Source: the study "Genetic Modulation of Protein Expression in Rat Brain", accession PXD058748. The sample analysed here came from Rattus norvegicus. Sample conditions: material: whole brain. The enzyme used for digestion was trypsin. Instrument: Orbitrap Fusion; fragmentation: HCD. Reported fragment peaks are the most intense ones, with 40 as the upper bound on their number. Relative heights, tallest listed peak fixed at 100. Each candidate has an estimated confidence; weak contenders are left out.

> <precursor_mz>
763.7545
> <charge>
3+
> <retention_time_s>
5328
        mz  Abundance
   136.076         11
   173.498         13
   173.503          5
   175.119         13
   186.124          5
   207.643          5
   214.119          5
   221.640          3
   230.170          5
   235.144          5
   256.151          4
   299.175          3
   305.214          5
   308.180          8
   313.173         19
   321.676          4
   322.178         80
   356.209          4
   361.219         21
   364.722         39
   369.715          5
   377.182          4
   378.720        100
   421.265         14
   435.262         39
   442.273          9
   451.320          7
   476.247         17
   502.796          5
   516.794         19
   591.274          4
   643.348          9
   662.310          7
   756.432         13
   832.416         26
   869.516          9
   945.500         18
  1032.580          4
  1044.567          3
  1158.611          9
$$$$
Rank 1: [+304.2071]-HSNLLYVNVIGLADDSVR [confident]
PTMs: a TMTpro tag on the N-terminus
Molecular formula: C95[13C]7H166N26[15N]2O31
Theoretical neutral mass: 2288.2449 Da
Precursor mass error: -1.4 ppm
Taxon: Rattus norvegicus
Residues whose order the peaks leave open: S2-N3, G11-L12, S16-V17
Peak labels: 378.720 is b(4) 2+, 322.178 is b(3) 2+, 435.262 is b(5) 2+, 832.416 is y(8), 361.219 is y(3), 313.173 is b(3)-H2O 2+, 516.794 is b(6) 2+, 945.500 is y(9), 476.247 is y(4), 175.119 is y(1), 756.432 is b(4), 136.076 is immonium Y, 442.273 is b(1), 869.516 is b(5), 1158.611 is y(11), 643.348 is b(3), 662.310 is y(6), 186.124 is internal VN-CO, 214.119 is internal VN, 369.715 is b(4)-H2O 2+, 305.214 is cleaved tag, 256.151 is b(2)-H2O 2+, 591.274 is y(5), 377.182 is internal YVN, 1032.580 is b(6), 1044.567 is y(10), 221.640 is b(1) 2+